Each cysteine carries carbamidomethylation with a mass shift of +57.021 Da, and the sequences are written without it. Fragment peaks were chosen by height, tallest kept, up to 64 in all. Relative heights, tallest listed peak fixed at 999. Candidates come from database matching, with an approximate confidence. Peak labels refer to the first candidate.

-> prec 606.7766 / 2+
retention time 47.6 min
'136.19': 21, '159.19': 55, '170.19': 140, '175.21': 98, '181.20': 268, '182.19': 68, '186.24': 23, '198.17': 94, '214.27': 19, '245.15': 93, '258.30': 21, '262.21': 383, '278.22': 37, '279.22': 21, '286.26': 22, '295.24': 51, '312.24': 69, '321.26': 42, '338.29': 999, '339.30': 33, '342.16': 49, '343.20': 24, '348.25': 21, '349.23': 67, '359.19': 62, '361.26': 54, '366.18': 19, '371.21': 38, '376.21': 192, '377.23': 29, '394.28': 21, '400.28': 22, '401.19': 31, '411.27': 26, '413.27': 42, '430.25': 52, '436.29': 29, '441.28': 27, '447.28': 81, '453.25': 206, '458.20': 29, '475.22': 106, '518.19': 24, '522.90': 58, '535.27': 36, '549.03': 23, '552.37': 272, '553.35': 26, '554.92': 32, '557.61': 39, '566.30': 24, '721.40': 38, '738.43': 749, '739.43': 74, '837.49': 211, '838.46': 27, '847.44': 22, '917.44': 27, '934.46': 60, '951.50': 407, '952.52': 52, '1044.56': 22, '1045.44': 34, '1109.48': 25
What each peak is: 175.21 [y1] | 338.29 [y2] | 453.25 [y3] | 552.37 [y4] | 738.43 [y5] | 837.49 [y6] | 951.50 [y7] | 262.21 [b2] | 376.21 [b3] | 475.22 [b4] | 321.26 [y2-17] | 436.29 [y3-17] | 535.27 [y4-17] | 721.40 [y5-17] | 934.46 [y7-17] | 245.15 [b2-17] | 359.19 [b3-17] | 458.20 [b4-17] | 348.25 [a3] | 447.28 [a4] | 847.44 [a7] | 136.19 [imm(Y)] | 159.19 [imm(W)] | 377.23 [b3 13C] | 553.35 [y4 13C] | 739.43 [y5 13C] | 838.46 [y6 13C] | 952.52 [y7 13C]
Possible sequences:
1) NM(+15.99)NVWVDYR, very high, 99%
PTMs: oxidation on M2
Theoretical neutral mass: 1211.5393 Da
Mass error: -0.6 ppm
Matched intensity: 73%
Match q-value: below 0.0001
Order not shown by the fragments: N1-M2

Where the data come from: Derived from Salmonella phage SPN3US. Conditions of this sample: material: cells; medium: M9CA medium with glucose. enzyme=trypsin. Acquisition instrument: Orbitrap Fusion Lumos. Low-resolution MS/MS; allow 0.5 m/z on fragment masses.